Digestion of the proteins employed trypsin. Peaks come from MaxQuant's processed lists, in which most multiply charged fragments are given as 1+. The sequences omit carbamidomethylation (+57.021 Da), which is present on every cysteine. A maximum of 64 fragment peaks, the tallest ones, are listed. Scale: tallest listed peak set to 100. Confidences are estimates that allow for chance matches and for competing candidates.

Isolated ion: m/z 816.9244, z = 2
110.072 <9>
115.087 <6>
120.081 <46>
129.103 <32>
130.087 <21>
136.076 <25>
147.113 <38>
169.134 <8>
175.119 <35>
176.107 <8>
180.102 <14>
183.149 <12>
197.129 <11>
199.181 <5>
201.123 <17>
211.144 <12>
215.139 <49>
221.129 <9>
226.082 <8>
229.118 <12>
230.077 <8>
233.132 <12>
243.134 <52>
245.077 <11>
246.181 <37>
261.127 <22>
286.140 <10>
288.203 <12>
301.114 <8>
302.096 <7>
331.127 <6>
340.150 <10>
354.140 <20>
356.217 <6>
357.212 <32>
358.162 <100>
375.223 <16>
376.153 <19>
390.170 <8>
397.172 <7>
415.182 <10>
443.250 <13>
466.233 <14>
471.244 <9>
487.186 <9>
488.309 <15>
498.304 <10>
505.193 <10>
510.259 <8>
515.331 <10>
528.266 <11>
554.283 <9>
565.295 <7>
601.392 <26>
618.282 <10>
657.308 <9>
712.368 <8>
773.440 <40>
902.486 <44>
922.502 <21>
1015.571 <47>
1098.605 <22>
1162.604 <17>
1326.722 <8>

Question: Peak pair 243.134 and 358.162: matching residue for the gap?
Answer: The spacing of 115.028 matches aspartate (D), whose residue mass is 115.027.

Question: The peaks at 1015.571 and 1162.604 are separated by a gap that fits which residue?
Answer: Taking the difference yields 147.033, in agreement with methionine (M) with oxidation, residue mass 147.035.

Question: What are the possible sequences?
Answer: LEDLM[+15.9949]LEGDLLEVK
Match probability: 99%

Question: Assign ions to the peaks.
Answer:
m/z 147.113: y1
m/z 246.181: y2
m/z 375.223: y3
m/z 488.309: y4
m/z 601.392: y5
m/z 773.440: y7
m/z 902.486: y8
m/z 1015.571: y9
m/z 1162.604: y10
m/z 243.134: b2
m/z 358.162: b3
m/z 471.244: b4
m/z 618.282: b5
m/z 129.103: y1-H2O
m/z 130.087: y1-NH3
m/z 357.212: y3-H2O
m/z 1098.605: y10-CH4SO
m/z 1326.722: y12-CH4SO
m/z 340.150: b3-H2O
m/z 554.283: b5-CH4SO
m/z 215.139: a2
m/z 443.250: a4
m/z 201.123: DL-CO internal
m/z 229.118: DL internal
m/z 233.132: LM[+15.9949]-CO internal
m/z 245.077: ED internal
m/z 261.127: LM[+15.9949] internal
m/z 286.140: GDL internal
m/z 302.096: EGD internal
m/z 356.217: LLE internal
m/z 376.153: DLM[+15.9949] internal
m/z 390.170: M[+15.9949]LE internal
m/z 415.182: LEGD internal
m/z 505.193: EDLM[+15.9949] internal

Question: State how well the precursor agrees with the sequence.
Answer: By calculation the m/z is 816.9237, which means an error of +0.9 ppm.

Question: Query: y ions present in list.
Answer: y1, y2, y3, y4, y5, y7, y8, y9 and y10.